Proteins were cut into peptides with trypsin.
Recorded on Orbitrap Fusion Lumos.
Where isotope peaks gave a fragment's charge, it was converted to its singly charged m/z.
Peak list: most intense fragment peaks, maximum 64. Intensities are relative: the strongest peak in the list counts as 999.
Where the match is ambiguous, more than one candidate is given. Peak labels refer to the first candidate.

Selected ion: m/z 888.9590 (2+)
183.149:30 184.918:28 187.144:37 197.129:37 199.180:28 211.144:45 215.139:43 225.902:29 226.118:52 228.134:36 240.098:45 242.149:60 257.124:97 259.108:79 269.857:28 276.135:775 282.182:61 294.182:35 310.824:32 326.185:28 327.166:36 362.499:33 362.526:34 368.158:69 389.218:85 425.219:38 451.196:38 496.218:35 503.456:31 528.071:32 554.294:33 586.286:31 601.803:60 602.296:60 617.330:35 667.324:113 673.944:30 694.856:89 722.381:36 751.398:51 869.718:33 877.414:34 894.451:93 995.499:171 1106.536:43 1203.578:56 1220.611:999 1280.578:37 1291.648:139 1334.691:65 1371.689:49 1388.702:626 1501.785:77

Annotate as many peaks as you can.
- y2, 294.182
- y3, 425.219
- y5, 667.324
- y7, 894.451
- y8, 995.499
- y10, 1220.611
- y11, 1291.648
- y12, 1388.702
- y12²⁺, 694.856
- y13, 1501.785
- y13²⁺, 751.398
- b2, 276.135
- b3, 389.218
- y9-NH3, 1106.536
- y10-NH3, 1203.578
- y10-H2O²⁺, 601.803
- y10-NH3²⁺, 602.296
- b2-NH3, 259.108
- b12-H2O, 1334.691
- int(LP-CO), 183.149
- int(LP), 211.144
- int(PQ), 226.118
- int(NI), 228.134
- int(QL), 242.149
- int(LPA), 282.182
- int(PQT), 327.166
- int(PQTNI), 554.294

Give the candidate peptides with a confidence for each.
* FQLPAPQTNINQMFK - secure

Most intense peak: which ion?
The peak at m/z 1220.611 is y10: the last 10 residues (PQTNINQMFK), charge 1+.

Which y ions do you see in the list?
y2, y3, y5, y7, y8, y10, y11, y12 and y13.

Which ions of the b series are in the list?
b2 and b3.

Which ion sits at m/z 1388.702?
m/z 1388.702 is y12: the last 12 residues (PAPQTNINQMFK), charge 1+.